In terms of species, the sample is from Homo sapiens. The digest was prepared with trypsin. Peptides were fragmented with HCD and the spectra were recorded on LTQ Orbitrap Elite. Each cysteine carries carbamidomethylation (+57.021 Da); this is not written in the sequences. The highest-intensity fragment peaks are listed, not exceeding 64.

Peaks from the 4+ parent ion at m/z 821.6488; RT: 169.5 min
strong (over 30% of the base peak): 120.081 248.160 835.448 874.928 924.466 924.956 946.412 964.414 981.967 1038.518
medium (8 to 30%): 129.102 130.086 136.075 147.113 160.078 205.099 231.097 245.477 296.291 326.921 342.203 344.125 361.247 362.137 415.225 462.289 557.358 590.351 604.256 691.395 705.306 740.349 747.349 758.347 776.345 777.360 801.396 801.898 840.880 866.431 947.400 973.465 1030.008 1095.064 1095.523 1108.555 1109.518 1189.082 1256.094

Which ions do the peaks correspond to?
- imm. F, 120.081
- y1-H2O, 129.102
- y1-NH3, 130.086
- imm. Y, 136.075
- y1, 147.113
- a2, 205.099
- int(TE), 231.097
- y2, 248.160
- int(IID), 342.203
- b3-H2O, 344.125
- y3, 361.247
- b3, 362.137
- y4, 462.289
- y5, 590.351
- b5, 604.256
- y6, 691.395
- b6, 705.306
- b7-H2O, 758.347
- b7, 776.345
- y15^2, 801.396
- y15^2 13C, 801.898
- y8, 835.448
- y16^2, 874.928
- y17^2, 924.466
- b9-H2O, 946.412
- b9, 964.414
- y18-NH3^2, 973.465
- y18^2, 981.967
- y19-NH3^2, 1030.008
- y19^2, 1038.518
- y20^2, 1095.064
- y11, 1108.555
- y22^2, 1189.082

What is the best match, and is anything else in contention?
MTELETAMGMIIDVFSRYSGSEGSTQTLTK
Posterior probability: 99%

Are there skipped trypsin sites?
1 skipped, after R17.

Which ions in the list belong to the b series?
b3, b5, b6, b7 and b9.